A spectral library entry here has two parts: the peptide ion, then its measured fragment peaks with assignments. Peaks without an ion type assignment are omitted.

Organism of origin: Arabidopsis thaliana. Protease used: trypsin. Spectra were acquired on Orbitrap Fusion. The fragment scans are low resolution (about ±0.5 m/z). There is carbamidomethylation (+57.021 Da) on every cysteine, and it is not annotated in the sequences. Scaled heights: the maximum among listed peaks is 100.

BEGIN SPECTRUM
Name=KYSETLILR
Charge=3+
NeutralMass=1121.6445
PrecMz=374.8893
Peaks
- {136.0, 12} Imm-Y
- {175.1, 69} y1
- {288.3, 69} y2
- {401.3, 100} y3
- {402.4, 10} y3 M+1
- {508.3, 9} b4
- {514.4, 30} y4
- {515.4, 9} y4 M+1
- {591.3, 14} b5-H2O
END SPECTRUM
Confidence: 0.99